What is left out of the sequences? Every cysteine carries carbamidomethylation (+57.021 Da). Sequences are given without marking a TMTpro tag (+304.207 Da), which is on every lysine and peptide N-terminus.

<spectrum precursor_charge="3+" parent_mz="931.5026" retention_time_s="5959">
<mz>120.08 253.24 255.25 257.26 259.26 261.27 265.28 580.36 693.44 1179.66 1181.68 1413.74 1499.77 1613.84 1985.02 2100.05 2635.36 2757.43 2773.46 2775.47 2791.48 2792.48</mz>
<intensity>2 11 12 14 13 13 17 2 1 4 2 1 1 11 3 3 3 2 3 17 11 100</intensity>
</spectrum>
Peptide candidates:
1. KDEESGSASNPFQNLEK, probability 0.90
Theoretical neutral mass: 2791.4810 Da
Mass error: +1.8 ppm
From protein: Coatomer subunit gamma (A0A8C2MVK5)
Residues: 8-24
Species: Cricetulus griseus
Observed mass: 2791.486 Da
Annotation: y2 (580.36), y3 (693.44), y7 (1179.66), b9 (1499.77), b10 (1613.84), b14 (2100.05), parent (2792.48), immonium F (120.08)

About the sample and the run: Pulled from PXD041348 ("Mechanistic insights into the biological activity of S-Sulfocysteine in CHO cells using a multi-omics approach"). Biological source: Cricetulus griseus. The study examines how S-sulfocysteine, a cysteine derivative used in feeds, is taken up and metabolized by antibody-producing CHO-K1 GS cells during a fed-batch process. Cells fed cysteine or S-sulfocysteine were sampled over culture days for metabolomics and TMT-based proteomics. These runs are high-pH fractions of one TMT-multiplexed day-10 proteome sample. Conditions of this sample: run type: fraction series; strain: CHO-K1 GS; material: cells; extract: tryptic peptides, high pH reversed-phase fraction; fraction: fraction 3. The proteins were cleaved with trypsin. Spectrometer: timsTOF Pro.